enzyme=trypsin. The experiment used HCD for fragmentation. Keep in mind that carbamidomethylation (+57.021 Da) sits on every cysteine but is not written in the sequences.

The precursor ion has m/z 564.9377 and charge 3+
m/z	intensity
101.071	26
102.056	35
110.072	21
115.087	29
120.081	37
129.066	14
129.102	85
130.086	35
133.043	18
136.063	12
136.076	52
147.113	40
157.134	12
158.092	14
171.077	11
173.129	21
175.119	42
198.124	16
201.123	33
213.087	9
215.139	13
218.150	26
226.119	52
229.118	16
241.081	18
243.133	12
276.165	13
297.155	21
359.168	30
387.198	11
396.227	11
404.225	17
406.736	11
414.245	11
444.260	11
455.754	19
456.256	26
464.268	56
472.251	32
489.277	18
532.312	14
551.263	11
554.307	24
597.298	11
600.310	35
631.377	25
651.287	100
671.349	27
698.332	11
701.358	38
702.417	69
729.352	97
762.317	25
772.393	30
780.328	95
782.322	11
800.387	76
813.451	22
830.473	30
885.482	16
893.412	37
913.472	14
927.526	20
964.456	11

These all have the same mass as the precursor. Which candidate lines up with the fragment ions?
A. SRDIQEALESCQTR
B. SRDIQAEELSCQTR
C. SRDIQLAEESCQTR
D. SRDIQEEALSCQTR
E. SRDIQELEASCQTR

Option: A; peptide: SRDIQEALESCQTR. The number of matched b and y ions is 13 for A, 10 for B, 9 for C, 9 for D and 9 for E.

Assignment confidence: 0.99
Fragment matches:
- 175.119: y1
- 276.165: y2
- 404.225: y3
- 651.287: y5
- 780.328: y6
- 893.412: y7
- 964.456: y8
- 359.168: b3
- 472.251: b4
- 600.310: b5
- 729.352: b6
- 800.387: b7
- 913.472: b8
- 158.092: y1-NH3
- 387.198: y3-NH3
- 762.317: y6-H2O
- 701.358: a6
- 772.393: a7
- 885.482: a8
- 101.071: imm Q
- 102.056: imm E
- 133.043: imm C(cam)